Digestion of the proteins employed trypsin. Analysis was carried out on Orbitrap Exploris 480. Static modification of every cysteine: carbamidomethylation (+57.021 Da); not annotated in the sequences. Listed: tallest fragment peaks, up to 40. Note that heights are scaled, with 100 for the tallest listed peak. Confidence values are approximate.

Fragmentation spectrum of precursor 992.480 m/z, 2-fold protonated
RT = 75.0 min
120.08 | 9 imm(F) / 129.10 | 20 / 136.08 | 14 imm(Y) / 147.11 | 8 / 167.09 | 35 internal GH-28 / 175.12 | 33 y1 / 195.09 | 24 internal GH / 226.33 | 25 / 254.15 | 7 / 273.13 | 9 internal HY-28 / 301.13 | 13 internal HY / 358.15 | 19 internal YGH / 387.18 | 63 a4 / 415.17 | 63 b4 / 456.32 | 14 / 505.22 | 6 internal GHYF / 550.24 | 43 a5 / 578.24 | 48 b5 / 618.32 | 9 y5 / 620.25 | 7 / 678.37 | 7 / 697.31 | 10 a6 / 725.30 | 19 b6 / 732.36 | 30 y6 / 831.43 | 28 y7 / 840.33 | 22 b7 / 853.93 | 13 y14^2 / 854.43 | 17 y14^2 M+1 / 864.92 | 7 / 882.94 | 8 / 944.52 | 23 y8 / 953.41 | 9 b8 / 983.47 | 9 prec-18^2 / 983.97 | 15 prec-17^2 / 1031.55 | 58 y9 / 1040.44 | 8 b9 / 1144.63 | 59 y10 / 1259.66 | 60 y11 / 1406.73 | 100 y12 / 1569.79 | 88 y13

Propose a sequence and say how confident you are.
1. GYGHYFDLSLVNSNLER, probability 0.99

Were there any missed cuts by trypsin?
Missed sites: 0.